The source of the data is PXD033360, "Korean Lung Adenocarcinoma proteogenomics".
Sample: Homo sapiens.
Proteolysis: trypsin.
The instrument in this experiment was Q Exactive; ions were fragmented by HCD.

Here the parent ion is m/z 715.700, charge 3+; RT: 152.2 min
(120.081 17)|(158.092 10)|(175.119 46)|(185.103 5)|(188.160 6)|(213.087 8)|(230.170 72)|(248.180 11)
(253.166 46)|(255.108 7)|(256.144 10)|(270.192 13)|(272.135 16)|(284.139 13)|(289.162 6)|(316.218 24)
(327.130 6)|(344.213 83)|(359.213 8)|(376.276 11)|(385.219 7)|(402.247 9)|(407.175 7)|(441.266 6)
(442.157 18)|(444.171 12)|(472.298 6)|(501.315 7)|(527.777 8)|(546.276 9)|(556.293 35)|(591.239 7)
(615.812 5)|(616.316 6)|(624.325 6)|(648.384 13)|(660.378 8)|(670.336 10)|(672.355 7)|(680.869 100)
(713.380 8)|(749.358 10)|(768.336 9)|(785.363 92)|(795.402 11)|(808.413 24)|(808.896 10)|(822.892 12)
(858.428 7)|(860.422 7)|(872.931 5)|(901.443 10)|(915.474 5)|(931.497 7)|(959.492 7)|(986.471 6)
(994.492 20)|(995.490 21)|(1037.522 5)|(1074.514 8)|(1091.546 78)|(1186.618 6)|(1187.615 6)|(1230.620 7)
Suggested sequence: (tmt)-NPDNDIRPWC(cam)FVLNR (99%)
Explained intensity: 83% | Backbone bonds with an ion: 14 of 14 | Species: Homo sapiens | Residues the ladder does not order: none
Peak assignments:
- imm(F), 120.081
- y1-NH3, 158.092
- y1, 175.119
- PD internal, 213.087
- whole tag, 230.170
- PW-CO internal, 256.144
- IR internal, 270.192
- y2-NH3, 272.135
- PW internal, 284.139
- y2, 289.162
- a1, 316.218
- PDN internal, 327.130
- b1, 344.213
- y3-NH3, 385.219
- y3, 402.247
- C(cam)FV internal, 407.175
- b2, 441.266
- PDND internal, 442.157
- PWC(cam) internal, 444.171
- y4, 501.315
- b7^2, 527.777
- y8^2, 546.276
- b3, 556.293
- PWC(cam)F internal, 591.239
- y9-NH3^2, 615.812
- y9-NH3^2 M+1, 616.316
- y9^2, 624.325
- y5, 648.384
- b4, 670.336
- y10-NH3^2, 672.355
- y10^2, 680.869
- b10^2, 749.358
- b5-NH3, 768.336
- b5, 785.363
- y12^2, 795.402
- y6, 808.413
- b11^2, 822.892
- y14^2, 901.443
- y7, 994.492
- y7 M+1, 995.490
- b7-NH3, 1037.522
- y8-NH3, 1074.514
- y8, 1091.546
- y9-NH3, 1230.620